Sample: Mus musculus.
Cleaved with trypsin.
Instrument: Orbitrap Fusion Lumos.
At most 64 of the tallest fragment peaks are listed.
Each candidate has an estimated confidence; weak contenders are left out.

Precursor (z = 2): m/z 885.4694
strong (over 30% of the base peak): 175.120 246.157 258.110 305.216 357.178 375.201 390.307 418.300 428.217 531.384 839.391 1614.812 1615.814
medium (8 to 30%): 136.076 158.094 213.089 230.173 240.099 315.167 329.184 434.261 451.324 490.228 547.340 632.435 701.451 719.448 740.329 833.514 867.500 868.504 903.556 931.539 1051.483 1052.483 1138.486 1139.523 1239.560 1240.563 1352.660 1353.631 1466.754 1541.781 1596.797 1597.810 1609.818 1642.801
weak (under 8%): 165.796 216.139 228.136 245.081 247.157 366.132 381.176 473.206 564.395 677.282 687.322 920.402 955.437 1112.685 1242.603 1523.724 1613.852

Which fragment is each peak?
imm Y	136.08
y(1)-NH3	158.09
y(1)	175.12
int(PD)	213.09
y(2)	246.16
intact tag	305.22
int(SYD)	366.13
y(3)	375.20
a(1)	390.31
b(1)	418.30
y(4)-NH3	473.21
y(4)	490.23
b(2)	531.38
b(3)	632.44
int(PDVSYD)	677.28
b(4)-H2O	701.45
y(6)	740.33
y(7)	839.39
a(6)	903.56
b(6)	931.54
y(9)	1051.48
y(11)	1239.56

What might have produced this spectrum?
(+304.21)-LLTSPDVSYDEAR
P(correct): 0.99

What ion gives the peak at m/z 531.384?
The peak at m/z 531.384 is assigned to b(2), which represents the first 2 residues (LL), charge 1+.